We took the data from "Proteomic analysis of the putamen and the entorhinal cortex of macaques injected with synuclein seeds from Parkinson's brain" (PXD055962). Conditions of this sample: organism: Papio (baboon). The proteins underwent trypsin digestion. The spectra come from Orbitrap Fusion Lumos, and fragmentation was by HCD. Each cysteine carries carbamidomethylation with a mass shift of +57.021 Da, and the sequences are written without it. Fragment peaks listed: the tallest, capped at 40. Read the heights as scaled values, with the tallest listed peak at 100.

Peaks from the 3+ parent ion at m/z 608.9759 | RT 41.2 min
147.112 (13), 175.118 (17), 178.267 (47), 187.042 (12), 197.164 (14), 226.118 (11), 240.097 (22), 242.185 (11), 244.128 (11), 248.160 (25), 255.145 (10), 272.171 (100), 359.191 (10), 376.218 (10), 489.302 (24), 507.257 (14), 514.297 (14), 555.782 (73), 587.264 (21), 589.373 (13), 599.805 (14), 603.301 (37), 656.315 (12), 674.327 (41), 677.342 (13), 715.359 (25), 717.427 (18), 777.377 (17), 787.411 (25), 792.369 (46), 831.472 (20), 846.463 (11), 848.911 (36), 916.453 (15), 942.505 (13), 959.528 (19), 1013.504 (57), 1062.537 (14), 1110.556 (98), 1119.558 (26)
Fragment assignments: {"y1+ +R": 175.118, "y2+ +P": 272.171, "y4+ +LE": 514.297, "y5+ +C": 674.327, "y6+ +I": 787.411, "y7+ +E": 916.453, "y8+ +P": 1013.504, "y8++": 507.257, "y9+ +P": 1110.556, "y9++": 555.782, "y11++ +DK": 677.342, "y13++ +DD": 792.369, "y14++ +L": 848.911, "b2+ +KL": 242.185, "b5+ +DDD": 587.264, "b6+ +K": 715.359, "b11++": 656.315, "b13++ +LE": 777.377, "y2-NH3+": 255.145, "parent-NH3+++": 603.301, "internal-DK": 244.128}
Peptide call: KLDDDKPPEICLEPR [99%]
Mods: only the fixed ones | Intensity explained: 67% | Backbone bonds with an ion: 12 of 14 | Precursor neutral mass: 1823.906 Da | Order not fixed by the main ion series: L12-E13